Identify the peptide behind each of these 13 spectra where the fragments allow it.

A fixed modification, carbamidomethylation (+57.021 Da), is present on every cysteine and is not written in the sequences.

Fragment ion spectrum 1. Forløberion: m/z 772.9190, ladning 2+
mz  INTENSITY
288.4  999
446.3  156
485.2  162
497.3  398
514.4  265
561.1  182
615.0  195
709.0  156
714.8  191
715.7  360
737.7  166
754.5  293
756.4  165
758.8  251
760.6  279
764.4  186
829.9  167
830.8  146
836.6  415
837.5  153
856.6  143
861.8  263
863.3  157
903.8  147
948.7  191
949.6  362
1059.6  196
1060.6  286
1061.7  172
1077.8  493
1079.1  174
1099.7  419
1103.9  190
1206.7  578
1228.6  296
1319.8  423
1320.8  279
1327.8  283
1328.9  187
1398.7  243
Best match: [+26.0157]-AKLEQLFQDEVAK
Estimated probability: 85%
Competing matches: anything else (confidence 15%)
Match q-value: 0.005; Source protein: Plectin (PLEC, Q15149); Protein positions: 2651-2663; Taxon: Homo sapiens; Neutral mass: 1543.823 Da
Peak annotations: 446.3 is y4, 615.0 is b10++, 715.7 is y12-H2O++, 764.4 is precursor-H2O++, 836.6 is y7, 837.5 is y7 13C, 856.6 is b7, 949.6 is y8, 1059.6 is y9-H2O, 1060.6 is y9-NH3, 1061.7 is y9-NH3 13C, 1077.8 is y9, 1099.7 is b9, 1206.7 is y10, 1228.6 is b10, 1319.8 is y11, 1320.8 is y11 13C, 1327.8 is b11, 1328.9 is b11 13C, 1398.7 is b12

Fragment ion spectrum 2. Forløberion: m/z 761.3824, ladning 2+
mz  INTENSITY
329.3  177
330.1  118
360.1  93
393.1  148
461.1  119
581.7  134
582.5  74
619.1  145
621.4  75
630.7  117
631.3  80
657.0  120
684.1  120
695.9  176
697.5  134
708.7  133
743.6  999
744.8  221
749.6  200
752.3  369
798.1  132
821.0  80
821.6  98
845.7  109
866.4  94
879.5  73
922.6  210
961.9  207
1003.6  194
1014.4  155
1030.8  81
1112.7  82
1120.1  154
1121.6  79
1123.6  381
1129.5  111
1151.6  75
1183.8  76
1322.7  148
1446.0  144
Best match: TALINSTGE[+14.0157]EVAM[+15.9949]R
Estimated probability: 80%
Competing matches: TALINSTGEE[+14.0157]VAM[+15.9949]R (confidence 5%); anything else (confidence 15%)
The fragments leave the site open.
Source protein: Prelamin-A/C (LMNA, P02545); Protein positions: 528-541; Taxon: Homo sapiens; Neutral mass: 1520.750 Da
Peak annotations for the first candidate: 393.1 is y3, 619.1 is y11++, 621.4 is y5, 752.3 is precursor-H2O++, 821.6 is y7, 922.6 is y8, 1112.7 is b11-NH3, 1123.6 is y10, 1129.5 is b11, 1183.8 is b12-NH3

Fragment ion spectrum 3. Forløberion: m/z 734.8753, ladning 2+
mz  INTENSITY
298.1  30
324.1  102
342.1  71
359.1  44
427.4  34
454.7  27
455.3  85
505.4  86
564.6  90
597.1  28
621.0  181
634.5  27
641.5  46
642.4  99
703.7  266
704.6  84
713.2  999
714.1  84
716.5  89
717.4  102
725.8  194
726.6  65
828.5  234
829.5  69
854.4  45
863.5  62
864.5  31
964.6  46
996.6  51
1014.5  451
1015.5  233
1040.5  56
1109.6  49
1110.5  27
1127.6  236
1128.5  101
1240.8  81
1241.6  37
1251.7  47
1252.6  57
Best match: [+26.0157]-TTIIWDAHTGEAK
Estimated probability: 80%
Competing matches: anything else (confidence 20%)
Neutral mass: 1467.736 Da
Peak annotations: 324.1 is b3-H2O, 427.4 is a4, 455.3 is b4, 505.4 is y5, 564.6 is y10++, 621.0 is y11++, 641.5 is b5, 642.4 is y6, 713.2 is y7, 714.1 is y7 13C, 725.8 is precursor-H2O++, 828.5 is y8, 829.5 is y8 13C, 964.6 is b8, 996.6 is y9-H2O, 1014.5 is y9, 1015.5 is y9 13C, 1109.6 is y10-H2O, 1127.6 is y10, 1128.5 is y10 13C, 1240.8 is y11, 1241.6 is y11 13C, 1251.7 is b11

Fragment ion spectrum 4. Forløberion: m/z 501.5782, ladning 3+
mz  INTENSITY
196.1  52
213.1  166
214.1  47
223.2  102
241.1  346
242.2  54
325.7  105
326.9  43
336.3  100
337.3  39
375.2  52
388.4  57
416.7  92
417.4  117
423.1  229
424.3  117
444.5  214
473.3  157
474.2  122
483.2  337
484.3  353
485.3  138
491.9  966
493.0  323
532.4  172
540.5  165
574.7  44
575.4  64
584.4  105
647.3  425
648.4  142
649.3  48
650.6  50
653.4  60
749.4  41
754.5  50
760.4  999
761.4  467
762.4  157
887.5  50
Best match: [+26.0157]-FLHPEVTETM[+15.9949]EK
Estimated probability: 80%
Competing matches: anything else (confidence 20%)
Neutral mass: 1501.713 Da
Peak annotations: 325.7 is b5++, 375.2 is b6++, 416.7 is b7-H2O++, 423.1 is y3, 491.9 is y8++, 540.5 is y9++, 650.6 is b5, 653.4 is y5, 749.4 is b6, 754.5 is y6

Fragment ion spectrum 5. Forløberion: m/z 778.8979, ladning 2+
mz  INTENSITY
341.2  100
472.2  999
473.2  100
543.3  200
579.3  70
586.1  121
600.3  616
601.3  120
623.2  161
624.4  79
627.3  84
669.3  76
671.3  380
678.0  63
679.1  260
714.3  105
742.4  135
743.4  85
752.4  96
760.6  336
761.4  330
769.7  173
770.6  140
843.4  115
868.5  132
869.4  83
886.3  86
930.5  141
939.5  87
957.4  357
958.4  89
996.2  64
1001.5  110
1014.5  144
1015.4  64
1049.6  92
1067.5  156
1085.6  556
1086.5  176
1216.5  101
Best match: EVEVVASTAAGAPAQ[+0.9840]R
Estimated probability: 95%
Competing matches: none
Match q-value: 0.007; Source protein: KN motif and ankyrin repeat domain-containing protein 2 (KANK2, Q63ZY3); Protein positions: 338-353; Taxon: Homo sapiens; Neutral mass: 1555.781 Da
Peak annotations: 472.2 is y4, 473.2 is y4 13C, 543.3 is y5, 600.3 is y6, 601.3 is y6 13C, 627.3 is b6, 671.3 is y7, 714.3 is b7, 742.4 is y8, 769.7 is precursor-H2O++, 843.4 is y9, 868.5 is b9-H2O, 869.4 is b9-H2O 13C, 886.3 is b9, 930.5 is y10, 939.5 is b10-H2O, 957.4 is b10, 958.4 is b10 13C, 1001.5 is y11, 1014.5 is b11, 1015.4 is b11 13C, 1067.5 is b12-H2O, 1085.6 is b12, 1086.5 is b12 13C

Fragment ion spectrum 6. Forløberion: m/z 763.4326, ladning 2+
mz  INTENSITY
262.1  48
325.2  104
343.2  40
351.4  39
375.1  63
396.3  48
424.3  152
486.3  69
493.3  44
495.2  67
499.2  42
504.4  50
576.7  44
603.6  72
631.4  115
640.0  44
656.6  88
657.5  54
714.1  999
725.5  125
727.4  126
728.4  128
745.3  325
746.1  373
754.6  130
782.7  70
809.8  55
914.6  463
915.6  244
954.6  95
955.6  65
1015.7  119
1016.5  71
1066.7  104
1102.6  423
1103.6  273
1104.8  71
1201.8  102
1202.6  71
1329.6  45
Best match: VPQVSTPTLVE[+14.0157]VSR
Estimated probability: 85%
Competing matches: anything else (confidence 15%)
Neutral mass: 1524.851 Da
Peak annotations: 262.1 is y2, 325.2 is b3, 343.2 is y3-H2O, 396.3 is a4, 424.3 is b4, 486.3 is y4-H2O, 493.3 is b5-H2O, 504.4 is y4, 656.6 is y12-H2O++, 714.1 is y13++, 754.6 is precursor-H2O++, 914.6 is y8, 915.6 is y8 13C, 1015.7 is y9, 1016.5 is y9 13C, 1102.6 is y10, 1103.6 is y10 13C, 1201.8 is y11, 1202.6 is y11 13C

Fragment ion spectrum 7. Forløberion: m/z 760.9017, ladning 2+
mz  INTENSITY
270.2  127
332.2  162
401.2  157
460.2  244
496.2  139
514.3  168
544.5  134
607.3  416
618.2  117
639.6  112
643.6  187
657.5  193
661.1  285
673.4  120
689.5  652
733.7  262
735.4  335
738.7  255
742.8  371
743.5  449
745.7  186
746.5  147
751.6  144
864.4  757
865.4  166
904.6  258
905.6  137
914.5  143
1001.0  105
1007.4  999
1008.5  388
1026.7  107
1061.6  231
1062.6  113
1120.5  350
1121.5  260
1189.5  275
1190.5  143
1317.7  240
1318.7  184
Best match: ISSLLE[+14.0157]EQFQQGK
Estimated probability: 90%
Competing matches: none
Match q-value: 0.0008; Source protein: Small ribosomal subunit protein eS8 (RPS8, P62241); Protein positions: 158-170; Taxon: Homo sapiens; Neutral mass: 1519.789 Da
Peak annotations: 270.2 is b3-H2O, 332.2 is y3, 401.2 is b4, 460.2 is y4, 496.2 is b5-H2O, 514.3 is b5, 607.3 is y5, 657.5 is b6, 661.1 is y11++, 735.4 is y6, 864.4 is y7, 865.4 is y7 13C, 914.5 is b8, 1007.4 is y8, 1008.5 is y8 13C, 1061.6 is b9, 1062.6 is b9 13C, 1120.5 is y9, 1121.5 is y9 13C, 1189.5 is b10, 1190.5 is b10 13C, 1317.7 is b11, 1318.7 is b11 13C

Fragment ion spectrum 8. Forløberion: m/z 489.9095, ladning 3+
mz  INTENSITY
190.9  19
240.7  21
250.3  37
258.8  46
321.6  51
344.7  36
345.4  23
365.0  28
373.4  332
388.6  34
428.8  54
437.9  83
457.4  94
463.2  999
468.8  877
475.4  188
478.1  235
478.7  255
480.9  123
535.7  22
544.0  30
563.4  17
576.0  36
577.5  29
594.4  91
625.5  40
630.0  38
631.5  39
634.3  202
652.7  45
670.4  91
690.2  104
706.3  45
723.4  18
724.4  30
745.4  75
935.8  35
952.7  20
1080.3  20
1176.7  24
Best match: [+26.0157]-KYM[+15.9949]EENDQLKK
Estimated probability: 60%
Competing matches: anything else (confidence 40%)
Neutral mass: 1466.707 Da
Peak annotations: 258.8 is y4++, 373.4 is y6++, 388.6 is y3, 428.8 is y7-H2O++, 437.9 is y7++, 576.0 is y9++, 594.4 is b4, 631.5 is y5, 723.4 is b5, 745.4 is y6, 952.7 is b7

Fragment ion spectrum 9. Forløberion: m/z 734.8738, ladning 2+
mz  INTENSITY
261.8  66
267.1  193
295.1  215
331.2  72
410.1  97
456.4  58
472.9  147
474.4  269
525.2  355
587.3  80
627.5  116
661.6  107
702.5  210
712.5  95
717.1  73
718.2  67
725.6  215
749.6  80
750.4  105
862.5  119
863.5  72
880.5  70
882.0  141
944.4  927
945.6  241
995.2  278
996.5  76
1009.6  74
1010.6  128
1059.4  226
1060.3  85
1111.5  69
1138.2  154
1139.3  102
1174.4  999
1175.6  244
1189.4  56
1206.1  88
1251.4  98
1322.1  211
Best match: FFDDPM[+15.9949]LLE[+14.0157]LAK
Estimated probability: 85%
Competing matches: anything else (confidence 15%)
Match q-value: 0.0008; Source protein: 116 kDa U5 small nuclear ribonucleoprotein component (EFTUD2, Q15029); Protein positions: 952-963; Taxon: Homo sapiens; Neutral mass: 1467.733 Da
Peak annotations: 267.1 is a2, 295.1 is b2, 331.2 is y3, 410.1 is b3, 472.9 is y8++, 474.4 is y4, 525.2 is b4, 587.3 is y5, 661.6 is y11++, 725.6 is precursor-H2O++, 882.0 is b7, 944.4 is y8, 945.6 is y8 13C, 995.2 is b8, 1059.4 is y9, 1060.3 is y9 13C, 1138.2 is b9, 1139.3 is b9 13C, 1174.4 is y10, 1175.6 is y10 13C, 1251.4 is b10

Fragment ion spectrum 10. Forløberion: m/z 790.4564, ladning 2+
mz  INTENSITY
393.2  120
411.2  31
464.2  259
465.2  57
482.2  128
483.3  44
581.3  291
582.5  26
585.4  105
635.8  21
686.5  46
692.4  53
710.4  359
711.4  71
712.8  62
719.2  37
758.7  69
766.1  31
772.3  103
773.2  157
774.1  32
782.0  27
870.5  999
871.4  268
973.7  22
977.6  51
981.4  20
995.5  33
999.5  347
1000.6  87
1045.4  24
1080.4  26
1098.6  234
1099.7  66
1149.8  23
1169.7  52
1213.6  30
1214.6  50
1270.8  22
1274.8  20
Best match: [+26.0157]-GIITAVEPSTPTVLR
Estimated probability: 85%
Competing matches: anything else (confidence 15%)
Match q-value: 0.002; Source protein: Nuclear receptor corepressor 2 (NCOR2, Q9Y618); Protein positions: 1882-1896; Taxon: Homo sapiens; Neutral mass: 1578.898 Da
Peak annotations: 393.2 is b4-H2O, 411.2 is b4, 464.2 is b5-H2O, 482.2 is b5, 483.3 is b5 13C, 581.3 is b6, 582.5 is b6 13C, 585.4 is y5, 635.8 is y12++, 686.5 is y6, 710.4 is b7, 711.4 is b7 13C, 870.5 is y8, 871.4 is y8 13C, 977.6 is b10-H2O, 995.5 is b10, 999.5 is y9, 1000.6 is y9 13C, 1098.6 is y10, 1099.7 is y10 13C, 1169.7 is y11, 1270.8 is y12, 1274.8 is b13-H2O

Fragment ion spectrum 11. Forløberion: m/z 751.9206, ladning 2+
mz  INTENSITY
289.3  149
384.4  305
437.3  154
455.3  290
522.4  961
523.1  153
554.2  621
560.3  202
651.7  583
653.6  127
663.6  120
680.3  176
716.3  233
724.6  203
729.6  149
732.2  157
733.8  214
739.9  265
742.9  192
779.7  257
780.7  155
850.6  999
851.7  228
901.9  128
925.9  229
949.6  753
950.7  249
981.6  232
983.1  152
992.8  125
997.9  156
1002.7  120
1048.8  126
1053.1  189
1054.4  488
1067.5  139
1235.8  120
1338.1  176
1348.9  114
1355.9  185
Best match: [+42.0106]-ILDAVVAQEPLHR
Estimated probability: 85%
Competing matches: anything else (confidence 15%)
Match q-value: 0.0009; Source protein: 116 kDa U5 small nuclear ribonucleoprotein component (EFTUD2, Q15029); Protein positions: 791-803; Taxon: Homo sapiens; Neutral mass: 1501.827 Da
Peak annotations: 384.4 is b3, 437.3 is b4-H2O, 455.3 is b4, 522.4 is y4, 554.2 is b5, 651.7 is y5, 653.6 is b6, 724.6 is b7, 742.9 is precursor-H2O++, 779.7 is y6, 780.7 is y6 13C, 850.6 is y7, 851.7 is y7 13C, 949.6 is y8, 950.7 is y8 13C, 981.6 is b9, 1048.8 is y9

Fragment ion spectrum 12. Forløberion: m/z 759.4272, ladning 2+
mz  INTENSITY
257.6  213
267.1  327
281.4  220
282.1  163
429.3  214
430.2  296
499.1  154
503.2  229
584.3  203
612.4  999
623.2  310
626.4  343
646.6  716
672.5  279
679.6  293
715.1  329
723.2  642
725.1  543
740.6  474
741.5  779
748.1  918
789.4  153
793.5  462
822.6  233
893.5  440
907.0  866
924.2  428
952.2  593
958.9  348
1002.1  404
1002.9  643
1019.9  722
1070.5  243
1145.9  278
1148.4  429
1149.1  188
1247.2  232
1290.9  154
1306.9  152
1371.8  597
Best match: [+26.0157]-ETIEILFSEGLIK
Estimated probability: 85%
Competing matches: anything else (confidence 15%)
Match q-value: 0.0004; Source protein: Exosome RNA helicase MTR4 (MTREX, P42285); Protein positions: 465-477; Taxon: Homo sapiens; Neutral mass: 1516.840 Da
Peak annotations: 430.2 is y4, 499.1 is b4, 584.3 is a5, 612.4 is b5, 646.6 is y6, 793.5 is y7, 1019.9 is y9, 1070.5 is b9-H2O, 1145.9 is b10, 1148.4 is y10, 1371.8 is b12

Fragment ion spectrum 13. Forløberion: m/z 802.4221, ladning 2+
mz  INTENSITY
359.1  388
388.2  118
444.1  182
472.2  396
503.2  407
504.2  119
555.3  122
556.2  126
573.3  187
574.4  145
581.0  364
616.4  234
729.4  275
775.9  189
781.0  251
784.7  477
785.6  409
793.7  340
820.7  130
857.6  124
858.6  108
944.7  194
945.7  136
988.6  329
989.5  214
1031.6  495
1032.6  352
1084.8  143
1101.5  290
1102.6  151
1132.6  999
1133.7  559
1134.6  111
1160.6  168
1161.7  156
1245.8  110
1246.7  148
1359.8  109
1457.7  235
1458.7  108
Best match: [+42.0106]-MANITSSQILDQLK
Estimated probability: 85%
Competing matches: anything else (confidence 15%)
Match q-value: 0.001; Source protein: Ubiquitin-associated protein 2 (UBAP2, Q5T6F2); Protein positions: 368-381; Taxon: Homo sapiens; Neutral mass: 1602.830 Da
Peak annotations: 359.1 is b3, 388.2 is y3, 472.2 is b4, 503.2 is y4, 504.2 is y4 13C, 555.3 is b5-H2O, 556.2 is b5-NH3, 573.3 is b5, 616.4 is y5, 729.4 is y6, 793.7 is precursor-H2O++, 857.6 is y7, 944.7 is y8, 945.7 is y8 13C, 988.6 is b9, 989.5 is b9 13C, 1031.6 is y9, 1032.6 is y9 13C, 1101.5 is b10, 1102.6 is b10 13C, 1132.6 is y10, 1133.7 is y10 13C, 1245.8 is y11, 1359.8 is y12, 1457.7 is b13, 1458.7 is b13 13C

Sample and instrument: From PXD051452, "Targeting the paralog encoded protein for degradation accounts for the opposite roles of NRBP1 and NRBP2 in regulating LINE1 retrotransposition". Sample source (organism): Homo sapiens. The proteins were cleaved with trypsin. Expect fragment mass errors of up to 0.5 m/z.